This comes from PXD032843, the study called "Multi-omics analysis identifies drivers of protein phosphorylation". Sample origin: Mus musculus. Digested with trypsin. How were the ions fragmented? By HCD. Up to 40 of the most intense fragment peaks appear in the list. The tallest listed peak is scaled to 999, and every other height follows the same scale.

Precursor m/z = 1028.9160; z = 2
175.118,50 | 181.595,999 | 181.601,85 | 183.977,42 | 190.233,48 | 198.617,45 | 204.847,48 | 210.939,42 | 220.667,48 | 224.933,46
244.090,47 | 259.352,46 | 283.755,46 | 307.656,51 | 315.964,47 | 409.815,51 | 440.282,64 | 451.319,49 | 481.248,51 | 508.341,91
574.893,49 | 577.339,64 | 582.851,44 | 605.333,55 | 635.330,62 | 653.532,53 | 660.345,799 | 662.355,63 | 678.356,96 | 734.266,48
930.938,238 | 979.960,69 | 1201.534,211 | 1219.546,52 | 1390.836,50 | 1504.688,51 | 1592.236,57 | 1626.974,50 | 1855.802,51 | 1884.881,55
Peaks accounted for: 175.118 -> y1, 440.282 -> a1, 577.339 -> a2, 605.333 -> b2, 660.345 -> y6-H3PO4, 662.355 -> b3, 1201.534 -> b8-H3PO4
Interpretation: (+304.21)-YHGHS(+79.97)MSDPGVS(+79.97)YR (50%); else (+304.21)-YHGHSMS(+79.97)DPGVS(+79.97)YR (35%); else something unlisted (15%)
Source protein: Pyruvate dehydrogenase E1 component subunit alpha, somatic form, mitochondrial (Pdha1, P35486); Residues: 289-302; Measured neutral mass: 2055.817 Da